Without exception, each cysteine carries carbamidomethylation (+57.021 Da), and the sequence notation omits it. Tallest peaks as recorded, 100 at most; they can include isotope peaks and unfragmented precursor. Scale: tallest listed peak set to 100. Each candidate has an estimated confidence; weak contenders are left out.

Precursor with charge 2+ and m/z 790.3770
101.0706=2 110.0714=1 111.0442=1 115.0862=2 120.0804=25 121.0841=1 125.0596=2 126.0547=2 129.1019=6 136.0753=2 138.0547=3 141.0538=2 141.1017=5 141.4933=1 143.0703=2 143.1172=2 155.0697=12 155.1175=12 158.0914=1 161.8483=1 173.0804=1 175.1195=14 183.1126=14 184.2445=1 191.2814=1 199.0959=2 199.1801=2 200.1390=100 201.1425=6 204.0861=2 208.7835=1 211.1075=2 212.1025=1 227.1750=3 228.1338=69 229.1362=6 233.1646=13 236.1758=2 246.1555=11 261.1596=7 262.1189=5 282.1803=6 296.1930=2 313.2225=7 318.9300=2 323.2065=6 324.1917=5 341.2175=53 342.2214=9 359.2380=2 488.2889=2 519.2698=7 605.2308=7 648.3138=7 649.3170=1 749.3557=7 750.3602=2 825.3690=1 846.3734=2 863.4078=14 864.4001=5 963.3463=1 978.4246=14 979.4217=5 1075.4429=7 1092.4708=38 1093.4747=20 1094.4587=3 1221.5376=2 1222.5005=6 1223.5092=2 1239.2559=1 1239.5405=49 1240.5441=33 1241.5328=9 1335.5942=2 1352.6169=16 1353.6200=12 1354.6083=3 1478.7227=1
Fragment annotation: 120.0804: imm F | 121.0841: imm F M+1 | 158.0914: y1-NH3 | 175.1195: y1 | 199.1801: LL-CO internal | 200.1390: a2 | 201.1425: a2 M+1 | 211.1075: b2-NH3 | 227.1750: LL internal | 228.1338: b2 | 229.1362: b2 M+1 | 233.1646: LF-CO internal | 246.1555: y2 | 261.1596: LF internal | 262.1189: FN internal | 313.2225: a3 | 323.2065: b3-H2O | 324.1917: b3-NH3 | 341.2175: b3 | 342.2214: b3 M+1 | 359.2380: y3 | 488.2889: b4 | 519.2698: y4 | 648.3138: y5 | 649.3170: y5 M+1 | 749.3557: y6 | 750.3602: y6 M+1 | 846.3734: y7-NH3 | 863.4078: y7 | 978.4246: y8 | 979.4217: y8 M+1 | 1075.4429: y9-NH3 | 1092.4708: y9 | 1093.4747: y9 M+1 | 1221.5376: b10 | 1222.5005: y10-NH3 | 1223.5092: y10-NH3 M+1 | 1239.5405: y10 | 1240.5441: y10 M+1 | 1335.5942: y11-NH3 | 1352.6169: y11 | 1353.6200: y11 M+1
Candidate peptides: {"NLLFNDNTECLAR": "99%"}
PTMs: only the fixed ones
Backbone bonds with an ion: 11 of 12
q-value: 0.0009
Taxon: Homo sapiens
Order taken from the database: N1-L2

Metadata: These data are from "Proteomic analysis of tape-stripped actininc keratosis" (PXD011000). Sample source (organism): Homo sapiens. Experimental condition: material: tape-stripped skin stratum corneum; clinical group: actinic keratosis. Proteolysis: trypsin. The measurements used Q Exactive as the mass spectrometer and HCD for fragmentation.